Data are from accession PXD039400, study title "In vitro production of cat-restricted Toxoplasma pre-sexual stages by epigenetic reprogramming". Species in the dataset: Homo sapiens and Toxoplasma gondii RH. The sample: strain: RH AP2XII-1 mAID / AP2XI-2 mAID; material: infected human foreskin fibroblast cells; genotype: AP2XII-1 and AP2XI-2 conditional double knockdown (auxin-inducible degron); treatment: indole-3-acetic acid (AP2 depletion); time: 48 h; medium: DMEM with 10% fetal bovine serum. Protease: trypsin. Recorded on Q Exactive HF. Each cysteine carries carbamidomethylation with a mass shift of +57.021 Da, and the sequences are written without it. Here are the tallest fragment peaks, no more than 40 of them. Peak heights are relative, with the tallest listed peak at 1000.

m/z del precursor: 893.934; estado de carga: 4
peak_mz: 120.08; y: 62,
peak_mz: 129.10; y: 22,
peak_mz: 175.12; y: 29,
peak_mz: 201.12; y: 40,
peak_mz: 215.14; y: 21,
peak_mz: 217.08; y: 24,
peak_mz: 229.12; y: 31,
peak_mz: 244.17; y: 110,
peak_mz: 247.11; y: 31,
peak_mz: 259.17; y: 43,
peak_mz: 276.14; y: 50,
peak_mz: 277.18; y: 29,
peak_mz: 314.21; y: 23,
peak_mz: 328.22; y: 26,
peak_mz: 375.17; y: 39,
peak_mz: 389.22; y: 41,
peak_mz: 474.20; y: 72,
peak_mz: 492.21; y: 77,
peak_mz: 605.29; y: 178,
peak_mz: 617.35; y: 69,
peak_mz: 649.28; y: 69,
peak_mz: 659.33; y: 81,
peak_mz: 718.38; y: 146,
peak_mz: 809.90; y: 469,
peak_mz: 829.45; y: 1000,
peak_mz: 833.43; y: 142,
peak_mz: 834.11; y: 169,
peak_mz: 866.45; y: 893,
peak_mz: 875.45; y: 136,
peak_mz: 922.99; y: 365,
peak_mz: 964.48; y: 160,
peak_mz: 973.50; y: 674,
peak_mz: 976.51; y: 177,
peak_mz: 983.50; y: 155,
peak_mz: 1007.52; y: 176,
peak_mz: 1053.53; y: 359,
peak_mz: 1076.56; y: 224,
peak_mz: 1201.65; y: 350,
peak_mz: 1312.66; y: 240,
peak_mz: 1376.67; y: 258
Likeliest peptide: SEFQLIDLSDDGFCTLLLENGETKDDLM(ox)LPK 0.90
Modifications: oxidation on M28; Elemental formula: C155H246N36O56S2; Monoisotopic mass: 3571.6950 Da; Explained intensity: 58%; Bonds covered: 12 of 30; Source protein: Eukaryotic translation initiation factor 5A (BN1205_000540, A0A0F7V824); Residues: 89-119; Protein's organism: Toxoplasma gondii; Order not shown by the fragments: S1-E2, F3-Q4, D7-F13, L18-E19, N20-E22, T23-L29, P30-K31
Fragment ions: 866.45 = y15 2+, 973.50 = y17 2+, 809.90 = y14 2+, 922.99 = y16 2+, 1053.53 = y18 2+, 1376.67 = y12, 1076.56 = y9, 605.29 = b5, 718.38 = b6, 244.17 = y2, 492.21 = b4, 474.20 = b4-H2O, 120.08 = immonium F, 276.14 = FQ internal, 389.22 = FQL internal, 201.12 = LS internal, 375.17 = CTL internal, 229.12 = ID internal, 328.22 = TLL internal, 217.08 = b2, 129.10 = y1-H2O, 215.14 = TL internal